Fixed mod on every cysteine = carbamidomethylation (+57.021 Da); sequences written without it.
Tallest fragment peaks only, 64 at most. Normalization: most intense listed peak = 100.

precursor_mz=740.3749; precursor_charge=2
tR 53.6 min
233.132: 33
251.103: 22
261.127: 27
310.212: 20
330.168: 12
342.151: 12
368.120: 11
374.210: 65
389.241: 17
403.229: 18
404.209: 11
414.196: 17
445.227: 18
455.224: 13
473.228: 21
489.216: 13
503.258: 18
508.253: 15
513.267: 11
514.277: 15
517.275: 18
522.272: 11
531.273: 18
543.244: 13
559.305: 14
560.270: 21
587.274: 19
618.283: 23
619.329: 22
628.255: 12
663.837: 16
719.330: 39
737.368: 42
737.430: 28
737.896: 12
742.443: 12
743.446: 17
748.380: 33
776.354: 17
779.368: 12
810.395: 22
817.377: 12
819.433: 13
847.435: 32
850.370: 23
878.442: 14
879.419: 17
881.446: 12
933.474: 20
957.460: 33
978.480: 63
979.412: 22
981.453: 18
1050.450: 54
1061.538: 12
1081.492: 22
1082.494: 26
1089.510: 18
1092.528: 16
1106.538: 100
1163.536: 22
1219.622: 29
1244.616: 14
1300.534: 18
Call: M[Oxidation]LIQMVETELEK 99%
Modified residues: oxidation on M1; Molecular formula: C63H110N14O22S2; Error: -0.5 ppm; Neutral mass: 1478.735 Da; Residues the ladder does not order: M1-L2, V6-E7, T8-E9, L10-K12
Fragment annotation: 233.132: a2, 261.127: b2, 310.212: b3-CH4SO, 330.168: internal VET, 374.210: b3, 389.241: y3, 619.329: y5, 847.435: y7, 978.480: y8, 1089.510: y9-NH3, 1106.538: y9, 1219.622: y10

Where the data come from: Species of origin: Arabidopsis thaliana. Experimental condition: extract: IgG bead affinity purification, in-gel tryptic digest. Proteins were subjected to digestion with trypsin. The spectra were recorded on maXis.